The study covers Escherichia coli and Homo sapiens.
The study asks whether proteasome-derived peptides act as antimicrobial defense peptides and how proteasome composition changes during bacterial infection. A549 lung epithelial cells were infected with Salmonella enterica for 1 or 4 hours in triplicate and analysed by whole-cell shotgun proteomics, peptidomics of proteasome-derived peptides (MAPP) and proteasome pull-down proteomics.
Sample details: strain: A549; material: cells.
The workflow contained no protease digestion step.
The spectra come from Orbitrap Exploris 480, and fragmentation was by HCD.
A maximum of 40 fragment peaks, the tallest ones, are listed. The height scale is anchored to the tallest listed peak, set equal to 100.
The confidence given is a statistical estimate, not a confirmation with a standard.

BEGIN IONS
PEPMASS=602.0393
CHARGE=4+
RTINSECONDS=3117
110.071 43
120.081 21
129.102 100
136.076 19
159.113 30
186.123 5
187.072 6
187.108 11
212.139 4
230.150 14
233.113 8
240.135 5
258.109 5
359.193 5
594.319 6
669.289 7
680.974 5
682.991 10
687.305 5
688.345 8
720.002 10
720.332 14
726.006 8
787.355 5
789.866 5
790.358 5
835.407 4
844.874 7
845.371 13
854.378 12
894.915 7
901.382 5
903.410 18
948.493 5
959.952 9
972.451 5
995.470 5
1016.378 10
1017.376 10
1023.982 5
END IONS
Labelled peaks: 233.113: y2 | 903.410: y15++ | 959.952: y16++ | 995.470: y17++ | 1023.982: y18++ | 682.991: y18+++ | 726.006: y19+++ | 230.150: b2 | 359.193: b3 | 212.139: b2-H2O | 258.109: internal EGA | 110.071: H immonium | 120.081: F immonium
Peptide matches:
  TKEGALCEENMRGVRFDVHDV [0.90]
Calculated monoisotopic mass: 2404.1264 Da